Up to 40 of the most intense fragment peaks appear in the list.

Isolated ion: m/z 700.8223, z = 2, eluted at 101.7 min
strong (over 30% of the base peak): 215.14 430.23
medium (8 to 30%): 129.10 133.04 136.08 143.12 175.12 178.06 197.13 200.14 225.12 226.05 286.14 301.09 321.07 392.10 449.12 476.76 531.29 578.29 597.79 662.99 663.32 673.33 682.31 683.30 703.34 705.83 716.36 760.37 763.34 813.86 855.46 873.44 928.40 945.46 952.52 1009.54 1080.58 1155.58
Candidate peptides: {"C(cam)C(cam)AGPPNGIAVER": "90%"}
Modifications: carbamidomethylation on C1 and carbamidomethylation on C2
Precursor mass error: -2.6 ppm
Measured neutral mass: 1399.630 Da
Residues the ladder does not order: P6-E12
Ions assigned:
y9: 952.52
y10: 1009.54
y9 2+: 476.76
y11: 1080.58
y1: 175.12
b2: 321.07
b3: 392.10
y8: 855.46
b4: 449.12
a1: 133.04

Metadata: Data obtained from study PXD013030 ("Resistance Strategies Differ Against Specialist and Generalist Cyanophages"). Sample details: organism: Synechococcus; treatment: cyanophage infection. Digest: trypsin. Run on Q Exactive, fragmented with HCD.